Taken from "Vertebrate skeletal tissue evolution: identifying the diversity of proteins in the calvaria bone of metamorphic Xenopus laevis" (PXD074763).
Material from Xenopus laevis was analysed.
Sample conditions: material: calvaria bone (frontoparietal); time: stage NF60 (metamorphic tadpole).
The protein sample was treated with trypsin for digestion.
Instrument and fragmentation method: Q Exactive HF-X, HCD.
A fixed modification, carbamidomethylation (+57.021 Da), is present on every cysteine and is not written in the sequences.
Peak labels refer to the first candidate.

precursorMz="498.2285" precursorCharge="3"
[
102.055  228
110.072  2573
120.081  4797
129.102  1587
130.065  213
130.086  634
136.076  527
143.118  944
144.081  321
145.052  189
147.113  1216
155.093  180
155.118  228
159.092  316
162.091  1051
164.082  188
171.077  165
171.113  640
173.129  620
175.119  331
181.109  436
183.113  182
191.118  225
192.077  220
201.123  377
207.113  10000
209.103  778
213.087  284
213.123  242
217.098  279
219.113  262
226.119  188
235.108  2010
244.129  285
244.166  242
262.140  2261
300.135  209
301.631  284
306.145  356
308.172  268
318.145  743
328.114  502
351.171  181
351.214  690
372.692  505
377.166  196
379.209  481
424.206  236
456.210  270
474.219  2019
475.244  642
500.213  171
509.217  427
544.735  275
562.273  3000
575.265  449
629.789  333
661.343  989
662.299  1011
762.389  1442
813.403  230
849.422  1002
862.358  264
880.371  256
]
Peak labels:
ion	m/z
y1+	147.11
y2+	262.14
y3+	377.17
y4+	474.22
y5+	575.27
y6+	662.30
y7+	880.37
y8++	509.22
y9++	544.74
y11++	629.79
b2+	235.11
b3+	306.15
y1-H2O+	129.10
y1-NH3+	130.09
y2-H2O+	244.13
y4-H2O+	456.21
y7-H2O+	862.36
y8-H2O++	500.21
b2-H2O+	217.10
a2+	207.11
AV-CO internal	143.12
AV internal	171.11
AH-CO internal	181.11
FA-CO internal	191.12
AH internal	209.10
PD internal	213.09
FA internal	219.11
VAH internal	308.17
PDD internal	328.11
AVAH internal	379.21
immonium H	110.07
immonium F	120.08
immonium W	159.09
Peptide: SFAVAHW(+31.99)STPDDK (prob. 0.90)
Mods: dioxidation on W7; Formula: C66H93N17O23; Calculated monoisotopic mass: 1491.6630 Da; Mass error: +0.4 ppm; Share of listed intensity explained: 70%; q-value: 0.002; From protein: Fetuin-B (fetub.L, A0A1L8GA27); Organism: Xenopus laevis; Observed mass: 1491.664 Da